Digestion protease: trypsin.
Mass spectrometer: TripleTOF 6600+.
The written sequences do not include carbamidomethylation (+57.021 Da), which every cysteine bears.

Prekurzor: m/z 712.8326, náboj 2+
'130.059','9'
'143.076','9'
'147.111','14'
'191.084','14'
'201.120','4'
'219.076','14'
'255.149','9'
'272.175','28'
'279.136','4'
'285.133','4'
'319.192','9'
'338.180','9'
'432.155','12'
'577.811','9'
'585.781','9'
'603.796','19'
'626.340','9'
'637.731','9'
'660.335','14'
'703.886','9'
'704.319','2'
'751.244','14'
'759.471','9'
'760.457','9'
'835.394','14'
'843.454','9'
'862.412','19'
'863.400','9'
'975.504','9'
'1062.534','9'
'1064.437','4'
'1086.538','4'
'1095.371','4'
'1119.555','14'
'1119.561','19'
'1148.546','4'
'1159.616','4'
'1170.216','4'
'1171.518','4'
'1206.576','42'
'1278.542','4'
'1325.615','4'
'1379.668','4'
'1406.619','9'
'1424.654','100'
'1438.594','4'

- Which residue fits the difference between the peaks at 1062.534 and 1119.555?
  Taking the difference yields 57.021, in agreement with glycine (G), residue mass 57.021.

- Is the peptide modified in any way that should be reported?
  No.

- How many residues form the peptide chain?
  Residue count: 13.

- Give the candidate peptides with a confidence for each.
  SMSGSIDDDEIKK (confidence 0.99)

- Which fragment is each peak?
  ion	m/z
y1	147.111
y7	862.412
y8	975.504
y9	1062.534
y10	1119.555
y11	1206.576
y11(2+)	603.796
b2	219.076
b12	1278.542
b5-H2O	432.155
a2	191.084
precursor-NH3(2+)	704.319
precursor	1424.654

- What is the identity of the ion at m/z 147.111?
  m/z 147.111 is due to y1, that is, the last residue (K), charge 1+.

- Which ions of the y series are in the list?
  y1, y7, y8, y9, y10 and y11.

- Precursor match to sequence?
  Calculated m/z 712.8323 implies an error of +0.4 ppm.

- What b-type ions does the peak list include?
  b2 and b12.